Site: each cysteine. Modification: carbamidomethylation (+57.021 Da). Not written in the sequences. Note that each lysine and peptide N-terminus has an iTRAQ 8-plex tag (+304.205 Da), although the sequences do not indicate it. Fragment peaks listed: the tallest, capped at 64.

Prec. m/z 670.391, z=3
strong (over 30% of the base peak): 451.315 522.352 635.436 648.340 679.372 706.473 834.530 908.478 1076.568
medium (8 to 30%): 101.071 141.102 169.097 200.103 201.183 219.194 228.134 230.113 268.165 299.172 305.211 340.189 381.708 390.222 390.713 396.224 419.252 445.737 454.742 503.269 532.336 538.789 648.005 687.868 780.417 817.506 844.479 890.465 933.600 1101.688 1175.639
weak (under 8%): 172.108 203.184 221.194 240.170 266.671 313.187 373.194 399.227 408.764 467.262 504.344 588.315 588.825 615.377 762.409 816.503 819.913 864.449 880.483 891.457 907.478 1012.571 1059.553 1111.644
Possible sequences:
  NLM[Oxidation]TQPAVQALAK: near certain
PTMs: oxidation on M3
Calculated mass: 2008.1601 Da
Explained intensity: 70%
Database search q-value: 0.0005
From protein: Eukaryotic translation initiation factor 3 subunit M (PTTT1_LOCUS25310, A0A8J9S7X9)
Species: Phaeodactylum tricornutum
Order not shown by the fragments: P6-A7
Interpreted peaks: 451.315 = y1+ +K, 522.352 = y2+ +A, 635.436 = y3+ +L, 706.473 = y4+ +A, 834.530 = y5+ +Q, 933.600 = y6+ +V, 1101.688 = y8+ +PA, 615.377 = y9++ +Q, 419.252 = b1+ +N, 532.336 = b2+ +L, 679.372 = b3+ +M[Oxidation], 780.417 = b4+ +T, 908.478 = b5+ +Q, 1076.568 = b7+ +PA, 1175.639 = b8+ +V, 817.506 = y5-NH3+, 762.409 = b4-H2O+, 844.479 = b5-CH4SO+, 890.465 = b5-H2O+, 891.457 = b5-NH3+, 1012.571 = b7-CH4SO+, 504.344 = a2+, 880.483 = a5+, 141.102 = int. PA-CO, 169.097 = int. PA, 172.108 = int. QA-CO, 200.103 = int. QA, 228.134 = int. VQ, 230.113 = int. TQ, 268.165 = int. PAV, 299.172 = int. AVQ, 313.187 = int. QAL, 396.224 = int. QPAV, 467.262 = int. PAVQA, 101.071 = immonium Q, 305.211 = tag ion

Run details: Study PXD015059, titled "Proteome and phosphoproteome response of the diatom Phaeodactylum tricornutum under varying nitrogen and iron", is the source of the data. Sample: Phaeodactylum tricornutum. The sample: material: cells. Enzyme: trypsin. The mass spectrometer was LTQ Orbitrap Velos.